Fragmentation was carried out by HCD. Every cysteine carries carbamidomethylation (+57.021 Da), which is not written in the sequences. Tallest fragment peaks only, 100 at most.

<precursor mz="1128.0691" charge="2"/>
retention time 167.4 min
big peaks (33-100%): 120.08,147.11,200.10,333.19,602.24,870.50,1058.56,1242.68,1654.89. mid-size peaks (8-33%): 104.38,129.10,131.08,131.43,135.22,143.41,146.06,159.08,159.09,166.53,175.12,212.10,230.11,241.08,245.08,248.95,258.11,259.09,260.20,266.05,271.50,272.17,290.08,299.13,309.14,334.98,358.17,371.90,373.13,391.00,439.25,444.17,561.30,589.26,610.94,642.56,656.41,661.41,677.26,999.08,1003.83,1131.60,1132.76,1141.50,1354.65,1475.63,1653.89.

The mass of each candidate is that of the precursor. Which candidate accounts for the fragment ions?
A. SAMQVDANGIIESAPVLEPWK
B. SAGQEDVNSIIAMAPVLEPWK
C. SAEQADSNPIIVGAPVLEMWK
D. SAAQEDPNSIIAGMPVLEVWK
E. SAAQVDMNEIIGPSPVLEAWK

D, that is, SAAQEDPNSIIAGMPVLEVWK. Matched b and y ions: 3 for A, 3 for B, 6 for C, 11 for D and 5 for E.

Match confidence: secure, 99%
Fragment assignments: y7 at 870.50, y11 at 1242.68, y9 at 1058.56, y2 at 333.19, internal AQ at 200.10, y1 at 147.11, b6 at 602.24, y15 isotope at 1654.89, y15 at 1653.89, internal AQED at 444.17, internal PVLE at 439.25, y1-H2O at 129.10, internal QE at 258.11, internal QED at 373.13, b3 at 230.11, b3-H2O at 212.10, internal ED at 245.08, b4 at 358.17, b2 at 159.08, W immonium at 159.09, internal PNS at 299.13, y4 at 561.30, a2 at 131.08